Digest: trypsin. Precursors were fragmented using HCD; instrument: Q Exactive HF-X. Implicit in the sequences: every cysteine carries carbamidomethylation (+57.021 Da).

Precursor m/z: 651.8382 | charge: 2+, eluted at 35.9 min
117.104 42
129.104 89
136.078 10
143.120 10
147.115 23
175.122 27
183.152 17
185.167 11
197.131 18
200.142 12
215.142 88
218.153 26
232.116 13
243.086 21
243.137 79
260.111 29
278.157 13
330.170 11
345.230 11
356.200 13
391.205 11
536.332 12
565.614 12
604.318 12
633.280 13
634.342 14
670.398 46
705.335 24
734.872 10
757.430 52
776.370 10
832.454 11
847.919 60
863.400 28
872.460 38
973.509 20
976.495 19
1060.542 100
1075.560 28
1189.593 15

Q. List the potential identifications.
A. IESTDSPVEAVR
Confidence: very strong, 99%

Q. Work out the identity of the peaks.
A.
- 175.122: y1+
- 345.230: y3+
- 670.398: y6+
- 757.430: y7+
- 872.460: y8+
- 973.509: y9+
- 1060.542: y10+
- 1189.593: y11+
- 243.137: b2+
- 330.170: b3+
- 633.280: b6+
- 215.142: a2+
- 197.131: internal PV

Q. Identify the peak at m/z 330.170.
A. m/z 330.170, ion b3+, the first 3 residues (IES), charge 1+.

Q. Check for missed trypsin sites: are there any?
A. None were missed.

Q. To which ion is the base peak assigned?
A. At m/z 1060.542: y10+, corresponding to the last 10 residues (STDSPVEAVR), charge 1+.